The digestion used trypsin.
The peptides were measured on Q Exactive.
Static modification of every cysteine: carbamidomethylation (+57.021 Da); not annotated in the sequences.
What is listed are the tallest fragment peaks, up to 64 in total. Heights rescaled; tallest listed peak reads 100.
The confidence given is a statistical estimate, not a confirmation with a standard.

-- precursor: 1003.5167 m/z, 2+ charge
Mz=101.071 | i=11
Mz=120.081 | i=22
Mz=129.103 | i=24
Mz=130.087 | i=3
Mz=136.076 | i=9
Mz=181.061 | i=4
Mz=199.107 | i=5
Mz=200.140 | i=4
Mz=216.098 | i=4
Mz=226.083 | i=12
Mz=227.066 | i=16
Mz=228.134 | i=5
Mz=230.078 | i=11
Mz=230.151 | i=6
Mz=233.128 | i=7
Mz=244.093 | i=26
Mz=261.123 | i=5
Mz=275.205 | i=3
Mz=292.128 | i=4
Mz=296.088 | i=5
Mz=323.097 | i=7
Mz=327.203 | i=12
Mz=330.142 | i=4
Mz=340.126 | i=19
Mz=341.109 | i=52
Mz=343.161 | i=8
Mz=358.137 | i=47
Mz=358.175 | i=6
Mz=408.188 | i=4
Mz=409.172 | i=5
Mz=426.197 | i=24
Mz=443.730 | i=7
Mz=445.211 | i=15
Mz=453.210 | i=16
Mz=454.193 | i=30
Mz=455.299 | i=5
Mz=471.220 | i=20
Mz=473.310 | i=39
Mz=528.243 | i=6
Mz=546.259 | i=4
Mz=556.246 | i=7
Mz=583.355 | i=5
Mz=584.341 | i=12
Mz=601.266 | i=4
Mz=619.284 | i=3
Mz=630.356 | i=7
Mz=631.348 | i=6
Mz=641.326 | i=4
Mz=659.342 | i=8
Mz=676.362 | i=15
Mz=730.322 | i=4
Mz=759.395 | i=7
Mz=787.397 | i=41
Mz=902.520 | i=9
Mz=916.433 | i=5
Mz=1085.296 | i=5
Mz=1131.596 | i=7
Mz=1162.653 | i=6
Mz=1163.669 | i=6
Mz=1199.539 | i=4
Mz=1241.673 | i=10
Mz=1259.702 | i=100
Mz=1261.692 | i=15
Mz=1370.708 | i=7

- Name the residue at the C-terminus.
  It is lysine (K).

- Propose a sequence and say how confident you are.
  - QDNLFEPPYSTLQPTKK, probability 0.99

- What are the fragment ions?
  1259.702 = y(11), 341.109 = b(3)-17, 358.137 = b(3), 473.310 = y(4), 454.193 = b(4)-17, 244.093 = b(2), 129.103 = y(1)-18, 120.081 = imm F, 471.220 = b(4), 340.126 = b(3)-18, 227.066 = b(2)-17, 453.210 = b(4)-18, 445.211 = internal-PPYS, 327.203 = internal-PTK, 226.083 = b(2)-18, 584.341 = y(5)-17, 101.071 = a(1), 230.078 = internal-DN, 902.520 = y(8), 136.076 = imm Y, 659.342 = internal-PPYSTL, 343.161 = internal-DNL, 233.128 = internal-PY-28, 759.395 = y(13)-18^2, 630.356 = y(11)^2, 230.151 = internal-TK, 358.175 = internal-PPY, 1162.653 = y(10), 199.107 = internal-PT, 455.299 = y(4)-18, 261.123 = internal-PY, 583.355 = y(5)-18, 228.134 = internal-NL, 546.259 = internal-PPYST, 200.140 = internal-NL-28, 601.266 = b(5)-17, 216.098 = a(2), 330.142 = a(3), 275.205 = y(2), 130.087 = y(1)-17

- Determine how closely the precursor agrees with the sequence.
  The error is +1.6 ppm, given a calculated m/z of 1003.5151.

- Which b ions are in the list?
  b2, b3 and b4.

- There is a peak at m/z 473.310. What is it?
  Assignment for m/z 473.310: y(4), i.e. the last 4 residues (PTKK), charge 1+.

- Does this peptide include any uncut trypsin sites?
  Missed cleavage count: 1; located after K16.